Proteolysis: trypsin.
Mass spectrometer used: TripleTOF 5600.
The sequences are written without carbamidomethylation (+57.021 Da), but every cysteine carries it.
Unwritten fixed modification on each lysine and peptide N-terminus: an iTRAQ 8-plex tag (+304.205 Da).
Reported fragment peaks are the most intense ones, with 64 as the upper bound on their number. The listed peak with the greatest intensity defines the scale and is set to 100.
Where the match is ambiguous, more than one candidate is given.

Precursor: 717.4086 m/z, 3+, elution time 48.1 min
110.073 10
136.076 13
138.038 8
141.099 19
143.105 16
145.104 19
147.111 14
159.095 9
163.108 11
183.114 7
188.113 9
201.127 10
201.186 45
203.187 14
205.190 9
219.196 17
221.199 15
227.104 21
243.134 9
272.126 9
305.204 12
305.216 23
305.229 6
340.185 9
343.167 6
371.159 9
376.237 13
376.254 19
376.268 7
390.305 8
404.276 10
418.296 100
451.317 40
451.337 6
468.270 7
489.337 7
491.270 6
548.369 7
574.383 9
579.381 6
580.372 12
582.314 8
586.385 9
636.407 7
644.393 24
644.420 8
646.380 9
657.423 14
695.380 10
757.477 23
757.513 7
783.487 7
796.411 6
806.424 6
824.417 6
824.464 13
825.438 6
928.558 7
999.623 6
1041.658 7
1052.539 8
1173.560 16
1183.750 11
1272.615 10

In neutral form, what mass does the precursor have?
Neutral mass: 2149.204 Da; formula: (m/z − 1.00728) × 3.

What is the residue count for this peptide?
Number of residues: 13.

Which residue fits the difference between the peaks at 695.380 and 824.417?
A residue mass of 129.043, that of glutamate (E), matches the observed gap of 129.037.

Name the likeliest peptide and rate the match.
IPEILEVDIEDEK
Conf.: confident
Next best: -

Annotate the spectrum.
* 340.185 = int PEI
* 390.305 = a1
* 418.296 = b1
* 451.317 = y1
* 582.314 = int PEILE
* 644.393 = b3
* 695.380 = y3
* 757.477 = b4
* 806.424 = y4-H2O
* 824.417 = y4
* 1052.539 = y6

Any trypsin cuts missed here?
None were missed.